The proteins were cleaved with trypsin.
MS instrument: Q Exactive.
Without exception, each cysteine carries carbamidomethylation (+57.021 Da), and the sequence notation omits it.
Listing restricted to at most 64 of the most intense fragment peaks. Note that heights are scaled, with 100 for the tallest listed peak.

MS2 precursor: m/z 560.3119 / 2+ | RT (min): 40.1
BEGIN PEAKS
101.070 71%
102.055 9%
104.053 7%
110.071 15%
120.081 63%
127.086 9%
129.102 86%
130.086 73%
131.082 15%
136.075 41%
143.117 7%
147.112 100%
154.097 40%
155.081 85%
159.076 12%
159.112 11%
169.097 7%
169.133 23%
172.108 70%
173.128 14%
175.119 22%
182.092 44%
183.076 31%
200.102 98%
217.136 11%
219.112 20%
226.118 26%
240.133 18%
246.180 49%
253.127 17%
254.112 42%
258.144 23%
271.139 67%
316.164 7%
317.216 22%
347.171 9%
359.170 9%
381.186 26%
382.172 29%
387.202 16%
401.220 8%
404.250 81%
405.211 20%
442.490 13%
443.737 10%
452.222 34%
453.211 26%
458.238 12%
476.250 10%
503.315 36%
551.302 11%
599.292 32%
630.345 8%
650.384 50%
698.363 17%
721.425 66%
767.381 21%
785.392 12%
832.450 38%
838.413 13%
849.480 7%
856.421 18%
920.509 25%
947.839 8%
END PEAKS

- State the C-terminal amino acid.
  Lysine (K).

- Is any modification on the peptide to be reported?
  No, nothing to report.

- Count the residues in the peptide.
  The peptide has 11 residues.

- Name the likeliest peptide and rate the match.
  QAAQAFVSAVK [99%]

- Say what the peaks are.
  a_1 at 101.070, F immonium at 120.081, y_1-H2O at 129.102, y_1-NH3 at 130.086, internal SA-CO at 131.082, y_1 at 147.112, internal SA at 159.076, a_2 at 172.108, b_2-H2O at 182.092, b_2-NH3 at 183.076, b_2 at 200.102, internal AF at 219.112, internal VSA-H2O at 240.133, y_2 at 246.180, b_3-H2O at 253.127, b_3-NH3 at 254.112, internal VSA at 258.144, b_3 at 271.139, y_3 at 317.216, internal QAF at 347.171, b_4-H2O at 381.186, b_4-NH3 at 382.172, y_4 at 404.250, internal AFVS at 405.211, b_5-H2O at 452.222, b_5-NH3 at 453.211, y_5 at 503.315, precursor-H2O^2 at 551.302, b_6-H2O at 599.292, y_6 at 650.384, b_7-H2O at 698.363, y_7 at 721.425, b_8-H2O at 785.392, y_8-NH3 at 832.450, y_8 at 849.480, b_9-H2O at 856.421, y_9 at 920.509

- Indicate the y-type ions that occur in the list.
  y1, y2, y3, y4, y5, y6, y7, y8 and y9.

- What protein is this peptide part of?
  TPM domain-containing protein (HMPREF9195_01830, A0AA87TEE7, Treponema medium), residues 191 to 201.

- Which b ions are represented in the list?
  b2 and b3.

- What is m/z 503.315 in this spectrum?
  The peak at m/z 503.315 is the ion y_5, which here means the last 5 residues (VSAVK), charge 1+.